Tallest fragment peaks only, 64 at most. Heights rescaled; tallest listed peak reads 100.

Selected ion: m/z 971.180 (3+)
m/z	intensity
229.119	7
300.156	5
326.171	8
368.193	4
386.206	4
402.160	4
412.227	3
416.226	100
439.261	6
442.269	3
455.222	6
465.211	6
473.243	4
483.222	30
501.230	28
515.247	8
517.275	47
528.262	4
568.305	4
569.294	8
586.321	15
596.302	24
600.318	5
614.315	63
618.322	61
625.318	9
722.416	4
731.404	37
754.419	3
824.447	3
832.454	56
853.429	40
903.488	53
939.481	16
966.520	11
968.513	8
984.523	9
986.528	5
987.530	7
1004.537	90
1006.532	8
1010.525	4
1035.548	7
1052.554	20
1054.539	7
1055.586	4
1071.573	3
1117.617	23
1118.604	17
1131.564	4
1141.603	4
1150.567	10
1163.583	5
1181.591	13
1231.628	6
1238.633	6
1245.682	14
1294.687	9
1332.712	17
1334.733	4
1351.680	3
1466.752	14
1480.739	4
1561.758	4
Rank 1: VGSAADIPLDIGELDLSQLTATLTTPSGR
Estimated confidence: 99%
Modified residues: none
Chemical formula: C125H211N33O46
Explained intensity: 76%
Bond coverage: 18 of 28
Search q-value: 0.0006
Source protein: Filamin-A isoform X1 (flna, A0A8M3AYA1)
Position in protein: 1871-1899
Organism: Danio rerio
Neutral mass: 2910.518 Da
Explained peaks: 229.119 int. DI | 300.156 int. ADI | 326.171 int. DIP | 368.193 b(5)-H2O | 386.206 b(5) | 416.226 y(4) | 442.269 int. LSQL | 483.222 b(6)-H2O | 501.230 b(6) | 517.275 y(5) | 586.321 a(7) | 596.302 b(7)-H2O | 600.318 y(6)-H2O | 614.315 b(7) | 618.322 y(6) | 625.318 int. PLDIGE | 731.404 y(7) | 824.447 b(9) | 832.454 y(8) | 903.488 y(9) | 939.481 b(10) | 986.528 y(10)-H2O | 1004.537 y(10) | 1035.548 y(20)-H2O^2 | 1052.554 b(11) | 1117.617 y(11) | 1238.633 b(13) | 1245.682 y(12) | 1332.712 y(13) | 1466.752 b(15)

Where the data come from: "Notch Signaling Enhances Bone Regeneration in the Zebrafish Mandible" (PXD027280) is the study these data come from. Sample organism: Danio rerio. The study asks how Notch signaling affects bone regeneration after mandibular injury in zebrafish, using pharmacological Notch inhibition and conditional transgenic Notch stimulation. Proteomics of the regenerating mandible tissue was used to examine how Notch shapes the metabolic landscape of the callus. The peptides result from digestion with trypsin. Note that the instrument was Q Exactive HF. Multiply charged fragments may be listed at their singly charged m/z, since the data were charge-deconvoluted.